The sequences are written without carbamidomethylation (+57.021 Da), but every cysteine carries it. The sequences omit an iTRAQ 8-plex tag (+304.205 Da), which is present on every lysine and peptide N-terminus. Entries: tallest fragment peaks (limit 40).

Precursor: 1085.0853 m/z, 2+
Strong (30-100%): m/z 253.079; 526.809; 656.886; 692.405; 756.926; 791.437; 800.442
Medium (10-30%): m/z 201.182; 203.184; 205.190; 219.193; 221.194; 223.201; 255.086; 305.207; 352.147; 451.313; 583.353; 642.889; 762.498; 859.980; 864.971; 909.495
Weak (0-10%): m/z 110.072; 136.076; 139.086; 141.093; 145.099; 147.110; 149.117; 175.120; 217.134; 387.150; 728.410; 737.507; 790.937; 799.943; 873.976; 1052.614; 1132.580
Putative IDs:
#1 KAEDLFAESFAIGY, 99%
Precursor mass error: -2.5 ppm
Intensity explained: 37%
Backbone bonds with an ion: 7 of 13
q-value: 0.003
Observed mass: 2168.156 Da
Specificity: one end was not made by the enzyme
Order not fixed by the main ion series: A2-D4, L5-A7, I12-Y14
Peak assignments: 737.507: b1 | 1052.614: b4 | 692.405: b7++ | 756.926: b8++ | 800.442: b9++ | 873.976: b10++ | 909.495: b11++ | 791.437: b9-H2O++ | 864.971: b10-H2O++ | 136.076: imm(Y)

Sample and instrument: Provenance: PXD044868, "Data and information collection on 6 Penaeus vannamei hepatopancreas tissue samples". The sample analysed here came from Penaeus vannamei. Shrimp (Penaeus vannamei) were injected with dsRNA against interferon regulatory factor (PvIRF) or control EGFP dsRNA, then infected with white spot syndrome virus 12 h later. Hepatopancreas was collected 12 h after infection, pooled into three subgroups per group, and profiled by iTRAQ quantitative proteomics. Recorded for this sample: material: hepatopancreas; treatment: white spot syndrome virus infection; time: 12 h post infection. Cleaved with trypsin. Spectrometer: Q Exactive HF.